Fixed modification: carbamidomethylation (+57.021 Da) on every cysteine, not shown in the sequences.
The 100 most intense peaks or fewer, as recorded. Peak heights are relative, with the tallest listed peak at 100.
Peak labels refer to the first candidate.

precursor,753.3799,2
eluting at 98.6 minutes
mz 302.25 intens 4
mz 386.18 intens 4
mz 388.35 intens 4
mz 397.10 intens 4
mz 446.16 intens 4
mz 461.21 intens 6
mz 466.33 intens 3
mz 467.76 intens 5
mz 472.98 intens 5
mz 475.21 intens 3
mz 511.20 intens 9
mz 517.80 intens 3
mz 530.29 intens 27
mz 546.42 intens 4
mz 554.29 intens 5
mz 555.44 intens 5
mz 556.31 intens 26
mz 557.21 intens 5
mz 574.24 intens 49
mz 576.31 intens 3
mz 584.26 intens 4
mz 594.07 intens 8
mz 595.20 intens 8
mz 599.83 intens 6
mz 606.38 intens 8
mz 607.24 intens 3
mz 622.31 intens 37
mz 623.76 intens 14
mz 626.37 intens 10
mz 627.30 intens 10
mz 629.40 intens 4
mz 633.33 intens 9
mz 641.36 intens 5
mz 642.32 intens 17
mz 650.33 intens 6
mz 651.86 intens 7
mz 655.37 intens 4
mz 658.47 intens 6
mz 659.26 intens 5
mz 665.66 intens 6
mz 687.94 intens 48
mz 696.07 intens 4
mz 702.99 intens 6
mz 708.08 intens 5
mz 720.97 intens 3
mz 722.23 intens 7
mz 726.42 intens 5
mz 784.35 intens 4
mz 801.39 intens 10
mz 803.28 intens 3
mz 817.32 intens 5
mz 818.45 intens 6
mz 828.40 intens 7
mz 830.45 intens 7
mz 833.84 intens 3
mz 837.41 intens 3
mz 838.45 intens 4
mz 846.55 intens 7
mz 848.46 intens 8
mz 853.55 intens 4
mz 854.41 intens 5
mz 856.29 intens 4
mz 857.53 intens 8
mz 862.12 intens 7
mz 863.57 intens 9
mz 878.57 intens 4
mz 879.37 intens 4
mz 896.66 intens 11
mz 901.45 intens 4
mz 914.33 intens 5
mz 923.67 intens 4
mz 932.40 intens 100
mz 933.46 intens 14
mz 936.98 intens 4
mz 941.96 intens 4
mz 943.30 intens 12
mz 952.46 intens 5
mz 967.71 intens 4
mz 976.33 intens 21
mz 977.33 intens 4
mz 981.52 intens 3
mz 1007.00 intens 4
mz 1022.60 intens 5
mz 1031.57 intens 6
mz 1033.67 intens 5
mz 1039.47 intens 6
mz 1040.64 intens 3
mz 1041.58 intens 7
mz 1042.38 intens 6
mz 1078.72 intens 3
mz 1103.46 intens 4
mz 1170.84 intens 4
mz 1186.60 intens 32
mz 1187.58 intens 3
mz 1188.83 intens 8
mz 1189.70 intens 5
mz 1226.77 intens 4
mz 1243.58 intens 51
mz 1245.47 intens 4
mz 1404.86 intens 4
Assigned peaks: {"530.29": "y5+", "818.45": "y7+", "932.40": "y8+", "1031.57": "y9+", "475.21": "b4+", "574.24": "b5+", "848.46": "b7+", "976.33": "b8+", "1186.60": "b10+", "1243.58": "b11+", "641.36": "y6-NH3+", "801.39": "y7-NH3+", "556.31": "b5-H2O+", "830.45": "b7-H2O+", "557.21": "b5-H2O+ M+1", "933.46": "y8+ M+1", "977.33": "b8+ M+1", "1187.58": "b10+ M+1"}
Best hit: IYPTVNCQPLGMI [firm, 99%]
Mods: only the fixed ones; Formula: C67H108N16O19S2; Calculated monoisotopic mass: 1504.7418 Da; Precursor mass error: +2.3 ppm; Intensity explained: 42%; Bonds covered: 7 of 12; Taxon: Homo sapiens; Observed mass: 1504.745 Da; Residues the ladder does not order: I1-T4, P9-L10, M12-I13

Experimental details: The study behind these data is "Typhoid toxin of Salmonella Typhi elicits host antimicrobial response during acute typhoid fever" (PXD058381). Sampled organism(s): Homo sapiens. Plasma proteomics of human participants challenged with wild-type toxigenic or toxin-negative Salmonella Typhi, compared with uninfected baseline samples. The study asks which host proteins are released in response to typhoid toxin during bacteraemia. The sample was digested using trypsin. The mass spectrometer used was LTQ Orbitrap Elite, with CID as the fragmentation method. Expect fragment mass errors of up to 0.5 m/z.